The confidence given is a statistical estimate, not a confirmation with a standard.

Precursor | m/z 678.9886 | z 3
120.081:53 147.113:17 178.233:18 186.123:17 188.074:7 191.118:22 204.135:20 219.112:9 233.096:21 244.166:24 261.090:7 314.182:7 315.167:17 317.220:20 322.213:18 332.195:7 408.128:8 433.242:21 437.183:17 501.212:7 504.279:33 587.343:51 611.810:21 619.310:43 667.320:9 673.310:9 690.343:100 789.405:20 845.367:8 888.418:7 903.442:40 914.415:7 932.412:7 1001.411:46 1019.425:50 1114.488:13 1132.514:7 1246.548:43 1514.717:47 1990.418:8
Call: FAW(diox)VGHDSSINVADATQGK [90%]
Mods: dioxidation on W3
Precursor error: -0.2 ppm
Cleavages seen: 13 of 18
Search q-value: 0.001
What each peak is:
120.08  F immonium
147.11  y1
186.12  y2-H2O
191.12  a2
204.14  y2
219.11  b2
314.18  y3-H2O
315.17  y3-NH3
332.20  y3
433.24  y4
437.18  b3
501.21  b9-H2O^2
504.28  y5
619.31  y6
673.31  b12^2
690.34  y7
789.41  y8
845.37  b7
903.44  y9
1001.41  b9-H2O
1019.43  b9
1114.49  b10-H2O
1132.51  b10
1246.55  b11

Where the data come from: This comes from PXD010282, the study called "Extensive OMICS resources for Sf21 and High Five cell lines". Organisms in this study: Spodoptera frugiperda and Trichoplusia ni. Conditions of this sample: strain: High Five; material: cells; extract: tryptic peptides, high pH reversed-phase prefractionated; method: MaxQuant Andromeda peak list, HCD FTMS. The digesting enzyme was trypsin. The peak lists were processed by MaxQuant, which moves fragments of known charge to their 1+ m/z.